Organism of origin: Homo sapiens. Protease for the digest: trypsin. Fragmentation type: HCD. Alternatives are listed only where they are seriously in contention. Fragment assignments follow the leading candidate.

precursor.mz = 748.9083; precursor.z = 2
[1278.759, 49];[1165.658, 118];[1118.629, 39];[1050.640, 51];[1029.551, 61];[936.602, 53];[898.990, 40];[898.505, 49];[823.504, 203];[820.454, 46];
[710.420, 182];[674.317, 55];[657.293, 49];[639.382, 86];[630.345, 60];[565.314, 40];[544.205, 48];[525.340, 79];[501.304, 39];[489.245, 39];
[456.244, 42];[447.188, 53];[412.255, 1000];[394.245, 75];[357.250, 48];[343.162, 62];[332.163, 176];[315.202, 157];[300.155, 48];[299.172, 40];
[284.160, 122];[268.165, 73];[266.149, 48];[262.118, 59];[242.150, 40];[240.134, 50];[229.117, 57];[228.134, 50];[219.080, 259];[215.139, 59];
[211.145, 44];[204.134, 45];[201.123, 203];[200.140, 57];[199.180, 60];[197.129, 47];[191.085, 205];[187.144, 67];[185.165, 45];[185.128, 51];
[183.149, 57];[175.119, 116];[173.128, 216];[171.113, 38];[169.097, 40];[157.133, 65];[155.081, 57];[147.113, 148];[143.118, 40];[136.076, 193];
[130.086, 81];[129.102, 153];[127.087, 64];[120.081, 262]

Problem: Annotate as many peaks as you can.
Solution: 147.113 y1 +K; 315.202 y3 +PA; 412.255 y4 +P; 525.340 y5 +L; 639.382 y6 +N; 710.420 y7 +A; 823.504 y8 +L; 1050.640 y10 +NL; 1165.658 y11 +D; 219.080 b2 +M(+15.99)A; 332.163 b3 +L; 447.188 b4 +D; 674.317 b6 +NL; 129.102 y1-H2O; 130.086 y1-NH3; 200.140 y2-H2O; 201.123 y2-NH3; 394.245 y4-H2O; 155.081 b2-CH4SO; 268.165 b3-CH4SO; 544.205 b5-NH3; 657.293 b6-NH3; 191.085 a2; 157.133 internal-AL-CO; 169.097 internal-PA; 183.149 internal-LP-CO; 185.128 internal-AL; 211.145 internal-LP; 228.134 internal-NL; 229.117 internal-LD; 266.149 internal-PPA; 299.172 internal-LAN; 300.155 internal-ALD; 343.162 internal-LDN; 456.244 internal-LDNL

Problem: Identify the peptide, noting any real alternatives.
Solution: M(+15.99)ALDNLLANLPPAK, very strong

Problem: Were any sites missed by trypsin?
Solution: None.